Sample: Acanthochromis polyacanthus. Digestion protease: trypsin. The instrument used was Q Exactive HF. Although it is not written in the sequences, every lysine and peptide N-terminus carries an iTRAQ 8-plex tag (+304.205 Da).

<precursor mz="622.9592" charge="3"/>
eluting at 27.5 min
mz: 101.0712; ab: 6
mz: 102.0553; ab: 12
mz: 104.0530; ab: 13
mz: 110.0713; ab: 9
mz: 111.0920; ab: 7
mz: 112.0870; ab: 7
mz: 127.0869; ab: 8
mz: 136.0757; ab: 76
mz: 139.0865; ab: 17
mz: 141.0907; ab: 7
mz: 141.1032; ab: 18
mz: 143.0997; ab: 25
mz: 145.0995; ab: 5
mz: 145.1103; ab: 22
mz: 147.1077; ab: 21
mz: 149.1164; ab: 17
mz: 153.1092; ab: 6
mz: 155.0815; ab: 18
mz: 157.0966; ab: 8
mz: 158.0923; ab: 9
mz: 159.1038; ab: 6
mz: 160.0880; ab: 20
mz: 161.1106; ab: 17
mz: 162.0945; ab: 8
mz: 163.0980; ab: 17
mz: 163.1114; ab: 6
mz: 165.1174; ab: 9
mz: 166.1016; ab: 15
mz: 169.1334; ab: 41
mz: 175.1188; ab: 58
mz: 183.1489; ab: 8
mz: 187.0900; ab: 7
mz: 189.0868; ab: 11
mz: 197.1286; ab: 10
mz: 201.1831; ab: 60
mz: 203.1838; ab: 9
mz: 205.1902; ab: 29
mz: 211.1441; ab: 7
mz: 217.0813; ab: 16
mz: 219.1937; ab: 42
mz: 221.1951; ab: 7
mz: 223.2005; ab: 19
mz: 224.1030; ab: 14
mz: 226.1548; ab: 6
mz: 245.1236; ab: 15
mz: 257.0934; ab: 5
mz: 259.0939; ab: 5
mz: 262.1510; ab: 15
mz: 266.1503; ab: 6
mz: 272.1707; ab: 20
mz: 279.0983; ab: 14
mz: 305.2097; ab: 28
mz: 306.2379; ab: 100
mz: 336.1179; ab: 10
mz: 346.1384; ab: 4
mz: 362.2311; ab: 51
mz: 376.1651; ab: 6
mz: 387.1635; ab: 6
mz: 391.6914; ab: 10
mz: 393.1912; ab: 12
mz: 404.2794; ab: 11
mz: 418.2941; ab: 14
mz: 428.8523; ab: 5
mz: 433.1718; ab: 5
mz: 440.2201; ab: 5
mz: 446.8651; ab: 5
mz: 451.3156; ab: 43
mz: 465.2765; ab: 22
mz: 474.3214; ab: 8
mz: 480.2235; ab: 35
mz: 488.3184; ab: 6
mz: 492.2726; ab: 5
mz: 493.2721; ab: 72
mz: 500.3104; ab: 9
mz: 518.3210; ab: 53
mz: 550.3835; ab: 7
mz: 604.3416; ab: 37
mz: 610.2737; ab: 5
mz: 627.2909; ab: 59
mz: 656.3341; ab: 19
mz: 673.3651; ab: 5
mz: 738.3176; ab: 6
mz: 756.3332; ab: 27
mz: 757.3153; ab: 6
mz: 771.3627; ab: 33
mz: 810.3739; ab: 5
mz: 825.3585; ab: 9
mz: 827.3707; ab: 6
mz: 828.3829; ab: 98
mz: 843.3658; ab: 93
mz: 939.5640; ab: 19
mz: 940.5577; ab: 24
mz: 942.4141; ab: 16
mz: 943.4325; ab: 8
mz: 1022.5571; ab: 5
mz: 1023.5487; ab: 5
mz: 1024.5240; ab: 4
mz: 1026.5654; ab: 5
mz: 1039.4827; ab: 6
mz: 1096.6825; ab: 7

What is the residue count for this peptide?
The peptide is 14 residues long.

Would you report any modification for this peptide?
None.

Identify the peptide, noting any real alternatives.
GMYDGPVSEFSMSR
P(correct): 99%

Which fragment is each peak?
175.1188 (y1), 262.1510 (y2), 393.1912 (y3), 480.2235 (y4), 627.2909 (y5), 756.3332 (y6), 843.3658 (y7), 1039.4827 (y9), 362.2311 (b1), 493.2721 (b2), 656.3341 (b3), 771.3627 (b4), 828.3829 (b5), 158.0923 (y1-NH3), 245.1236 (y2-NH3), 376.1651 (y3-NH3), 738.3176 (y6-H2O), 825.3585 (y7-H2O), 810.3739 (b5-H2O), 465.2765 (a2), 336.1179 (internal YDG), 433.1718 (internal YDGP), 102.0553 (imm E), 104.0530 (imm M), 112.0870 (imm R-NH3), 136.0757 (imm Y), 305.2097 (intact tag)

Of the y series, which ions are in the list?
y1, y2, y3, y4, y5, y6, y7 and y9.